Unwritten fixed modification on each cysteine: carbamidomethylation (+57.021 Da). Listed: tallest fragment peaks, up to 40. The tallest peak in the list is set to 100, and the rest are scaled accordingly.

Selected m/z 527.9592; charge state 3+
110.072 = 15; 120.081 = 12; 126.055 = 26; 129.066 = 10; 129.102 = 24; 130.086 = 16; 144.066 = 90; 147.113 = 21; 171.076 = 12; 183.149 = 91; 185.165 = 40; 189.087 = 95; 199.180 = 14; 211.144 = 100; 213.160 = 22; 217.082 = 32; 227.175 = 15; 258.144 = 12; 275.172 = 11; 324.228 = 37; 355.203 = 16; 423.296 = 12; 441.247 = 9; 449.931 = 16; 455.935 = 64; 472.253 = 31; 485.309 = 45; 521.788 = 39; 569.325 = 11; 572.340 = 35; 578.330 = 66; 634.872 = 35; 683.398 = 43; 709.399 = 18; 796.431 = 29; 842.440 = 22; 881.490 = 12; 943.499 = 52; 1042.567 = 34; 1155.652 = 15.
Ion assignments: 110.072 -> Imm-H; 120.081 -> Imm-F; 129.102 -> y1-H2O+; 130.086 -> y1-NH3+; 147.113 -> y1+; 183.149 -> internal PL-CO; 185.165 -> internal IV-CO; 189.087 -> a2+; 199.180 -> internal LI-CO; 211.144 -> internal PL; 213.160 -> internal IV; 217.082 -> b2+; 227.175 -> internal LI; 258.144 -> y2-NH3+; 275.172 -> y2+; 324.228 -> internal PLI; 355.203 -> y6++; 423.296 -> internal PLIV; 455.935 -> y12+++; 472.253 -> y8++; 485.309 -> y4+; 521.788 -> y9++; 569.325 -> y10-H2O++; 572.340 -> y5+; 578.330 -> y10++; 634.872 -> y11++; 683.398 -> y12++; 709.399 -> y6+; 796.431 -> y7+; 943.499 -> y8+; 1042.567 -> y9+; 1155.652 -> y10+
Rank 1: DTPLIVFSHSPLQK
Estimated probability: 99%
Modifications: none
Calculated monoisotopic mass: 1580.8562 Da
Error: -0.3 ppm
Neutral mass: 1580.856 Da
Order not shown by the fragments: D1-T2, P11-L12

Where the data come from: The sample was taken from Methylocystis hydrogenophila. Conditions of this sample: strain: SC2; material: cells. Proteolysis: trypsin. Acquisition was done on Q Exactive.